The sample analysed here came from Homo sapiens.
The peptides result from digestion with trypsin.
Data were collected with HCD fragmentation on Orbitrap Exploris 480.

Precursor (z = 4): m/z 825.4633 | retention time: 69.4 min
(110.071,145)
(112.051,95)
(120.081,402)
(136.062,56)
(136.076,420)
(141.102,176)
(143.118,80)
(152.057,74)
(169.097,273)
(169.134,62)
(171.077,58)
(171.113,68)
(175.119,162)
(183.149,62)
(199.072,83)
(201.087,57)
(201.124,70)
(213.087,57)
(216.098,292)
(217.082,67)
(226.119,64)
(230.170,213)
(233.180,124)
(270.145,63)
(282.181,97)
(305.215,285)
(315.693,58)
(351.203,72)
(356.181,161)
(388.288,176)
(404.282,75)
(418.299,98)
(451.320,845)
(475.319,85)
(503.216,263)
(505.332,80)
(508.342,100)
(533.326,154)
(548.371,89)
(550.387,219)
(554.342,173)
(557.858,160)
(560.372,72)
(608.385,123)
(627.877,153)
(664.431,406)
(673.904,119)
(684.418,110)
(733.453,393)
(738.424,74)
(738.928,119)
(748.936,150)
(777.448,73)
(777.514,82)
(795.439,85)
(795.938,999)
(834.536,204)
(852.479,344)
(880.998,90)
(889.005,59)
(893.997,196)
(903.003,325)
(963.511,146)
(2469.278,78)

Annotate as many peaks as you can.
ion	m/z
Imm-Y	136.076
PA-CO internal	141.102
GI-CO internal	143.118
PA internal	169.097
GI internal	171.113
SE-H2O internal	199.072
LS internal	201.124
SE internal	217.082
TPA internal	270.145
PAL internal	282.181
tag ion	305.215
y1	451.320
y2	550.387
b4++	557.858
b5++	608.385
y3	664.431
b6++	673.904
b7++	738.424
y11-H2O++	738.928
y4	777.514
b8++	795.938
y5	834.536
b9++	852.479
b10-H2O++	893.997
b10++	903.003

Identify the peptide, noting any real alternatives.
[TMTpro]-K[TMTpro]YTLTMEDLTPALSEYGINVK[TMTpro] - very strong, 99%

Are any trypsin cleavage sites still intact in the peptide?
The peptide has 1, after K1.

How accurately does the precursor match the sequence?
The calculated m/z is 825.4661, so the error is -3.4 ppm.

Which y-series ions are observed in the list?
y1, y2, y3, y4 and y5.